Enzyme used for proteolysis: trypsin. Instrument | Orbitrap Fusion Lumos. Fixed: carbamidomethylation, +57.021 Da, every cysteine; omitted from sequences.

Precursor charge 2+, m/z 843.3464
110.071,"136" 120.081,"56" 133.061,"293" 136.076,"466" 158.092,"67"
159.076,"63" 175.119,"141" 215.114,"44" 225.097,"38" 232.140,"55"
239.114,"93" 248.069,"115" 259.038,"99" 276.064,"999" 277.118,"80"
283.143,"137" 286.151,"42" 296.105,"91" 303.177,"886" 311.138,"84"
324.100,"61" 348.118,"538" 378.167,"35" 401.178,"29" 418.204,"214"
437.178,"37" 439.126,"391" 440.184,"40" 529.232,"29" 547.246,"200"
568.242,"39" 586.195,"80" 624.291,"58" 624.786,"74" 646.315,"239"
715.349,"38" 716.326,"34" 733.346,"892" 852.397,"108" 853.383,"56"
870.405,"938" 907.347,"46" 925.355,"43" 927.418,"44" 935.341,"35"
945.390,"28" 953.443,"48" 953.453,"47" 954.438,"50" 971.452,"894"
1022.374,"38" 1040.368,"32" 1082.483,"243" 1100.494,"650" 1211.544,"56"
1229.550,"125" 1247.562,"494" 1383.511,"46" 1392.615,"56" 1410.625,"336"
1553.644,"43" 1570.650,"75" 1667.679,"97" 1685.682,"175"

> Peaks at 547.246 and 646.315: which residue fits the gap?
That is a gap of 99.069, so it matches valine (V) (residue mass 99.068).

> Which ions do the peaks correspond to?
y(1)	175.119
y(2)	232.140
y(3)	303.177
y(4)	418.204
y(5)	547.246
y(6)	646.315
y(7)	733.346
y(8)	870.405
y(9)	971.452
y(10)	1100.494
y(11)	1247.562
y(11)(2+)	624.291
y(12)	1410.625
y(13)	1570.650
b(2)	276.064
b(3)	439.126
b(4)	586.195
b(8)	1040.368
b(11)	1383.511
y(1)-NH3	158.092
y(2)-NH3	215.114
y(3)-NH3	286.151
y(4)-NH3	401.178
y(5)-H2O	529.232
y(7)-NH3	716.326
y(8)-H2O	852.397
y(8)-NH3	853.383
y(9)-H2O	953.443
y(10)-H2O	1082.483
y(11)-H2O	1229.550
y(12)-H2O	1392.615
b(7)-H2O	935.341
b(8)-H2O	1022.374
a(2)	248.069
p	1685.682
int(HS)	225.097
int(TH)	239.114
int(FE)	277.118
int(YF-CO)	283.143
int(CY-CO)	296.105
int(YF)	311.138
int(CY)	324.100
int(FET)	378.167
imm. H	110.071
imm. F	120.081
imm. Y	136.076

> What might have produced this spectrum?
DCYFETHSVEDAGR
Reliability: near certain, 99%

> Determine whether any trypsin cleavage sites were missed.
Missed sites: 0.

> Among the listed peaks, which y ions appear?
y1, y2, y3, y4, y5, y6, y7, y8, y9, y10, y11, y12 and y13.

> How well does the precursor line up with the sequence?
Referenced to the computed m/z of 843.3467, the error is -0.3 ppm.

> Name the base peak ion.
The ion b(2) accounts for m/z 276.064: the first 2 residues (DC), charge 1+.